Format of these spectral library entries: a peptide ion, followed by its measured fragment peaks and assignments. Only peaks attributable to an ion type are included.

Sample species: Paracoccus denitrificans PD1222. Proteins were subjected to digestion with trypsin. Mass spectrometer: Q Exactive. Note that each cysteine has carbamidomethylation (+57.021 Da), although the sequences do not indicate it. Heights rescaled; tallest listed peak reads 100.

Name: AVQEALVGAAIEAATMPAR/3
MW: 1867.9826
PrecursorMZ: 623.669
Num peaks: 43
129.066 7 int(GA)
141.103 6 int(PA-CO)
143.118 53 a2
155.082 7 int(AT-H2O)
157.134 39 int(AL-CO)
158.093 14 y1-NH3
169.097 15 int(PA)
171.113 42 b2
173.092 18 int(AT)
175.120 54 y1
185.129 20 int(AL)
201.087 18 int(EA)
215.140 11 int(IE-CO)
228.135 12 int(VQ)
243.133 25 int(IE)
246.157 5 y2
258.109 18 int(QE)
299.172 25 b3
313.188 7 int(GAAI)
314.172 15 int(EAL)
326.183 33 y3-NH3
329.146 20 int(QEA)
343.210 74 y3
357.176 6 int(VQE)
428.214 18 b4
442.230 5 int(QEAL)
474.250 51 y4
499.252 20 b5
575.298 94 y5
612.334 37 b6
628.323 12 y6-H2O
646.336 76 y6
699.366 6 y7-H2O
711.403 17 b7
717.372 100 y7
768.432 18 b8
828.407 16 y8-H2O
839.464 29 b9
846.415 92 y8
910.502 36 b10
959.497 15 y9
1030.543 12 y10
1158.595 13 y12
Chance of being right: 0.99

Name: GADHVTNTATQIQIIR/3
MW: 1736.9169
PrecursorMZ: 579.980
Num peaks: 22
129.066 10 b2
158.092 69 y1-NH3
175.119 75 y1
216.098 29 a3
226.083 57 b3-H2O
244.093 100 b3
288.203 30 y2
381.153 8 b4
398.684 11 b8^2
401.286 44 y3
452.229 10 a5
480.221 30 b5
512.323 9 y4-NH3
529.346 89 y4
563.260 9 b6-H2O
642.432 98 y5
695.315 13 b7
770.487 49 y6
778.350 27 b8-H2O
796.359 22 b8
867.393 11 b9
871.536 83 y7
Chance of being right: 0.99

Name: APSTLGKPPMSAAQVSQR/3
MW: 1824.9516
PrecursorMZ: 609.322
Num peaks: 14
141.102 45 a2
158.094 6 y1-NH3
169.098 38 b2
175.120 67 y1
228.136 6 a3
339.167 6 b4-H2O
390.211 26 y3
586.300 100 y11^2
617.340 22 y5
688.378 26 y6
759.418 10 y7
846.449 24 y8
1074.554 10 y10
1171.595 72 y11
Chance of being right: 0.99